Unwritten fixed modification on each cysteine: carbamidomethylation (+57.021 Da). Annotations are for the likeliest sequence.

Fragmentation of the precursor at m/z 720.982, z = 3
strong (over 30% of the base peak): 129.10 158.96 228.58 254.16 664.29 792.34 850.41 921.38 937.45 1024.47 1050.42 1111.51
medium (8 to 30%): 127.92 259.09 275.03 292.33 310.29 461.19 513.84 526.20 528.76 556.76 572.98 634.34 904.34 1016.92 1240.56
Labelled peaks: 634.34 y(5), 850.41 y(7), 937.45 y(8), 1024.47 y(9), 1111.51 y(10), 1240.56 y(11), 1016.92 y(19)++, 792.34 b(8), 921.38 b(9), 461.19 b(9)++, 1050.42 b(10), 129.10 y(1)-H2O, 259.09 EE internal
Candidate: KADSSSSEEESSSSEEEKTK
Confidence: 90%
Chemical formula: C83H137N23O44 | Theoretical neutral mass: 2159.9190 Da | Bond coverage: 8 of 19 | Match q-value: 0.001 | Taxon: Homo sapiens | Stretches of unproven order: A2-E8, S14-E15, E16-K20

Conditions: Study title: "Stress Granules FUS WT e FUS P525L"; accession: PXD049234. Species sampled: Homo sapiens. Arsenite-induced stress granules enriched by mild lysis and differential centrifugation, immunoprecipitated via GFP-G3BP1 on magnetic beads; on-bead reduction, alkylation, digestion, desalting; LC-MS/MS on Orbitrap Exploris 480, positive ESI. Conditions of this sample: material: stress granule immunoprecipitate; genotype: FUS P525L; treatment: anti-GFP pull-down (GFP-G3BP1); stress: sodium arsenite 0.5 mM. Protein digestion was performed with trypsin. MS/MS on Orbitrap Exploris 480, fragmentation by HCD.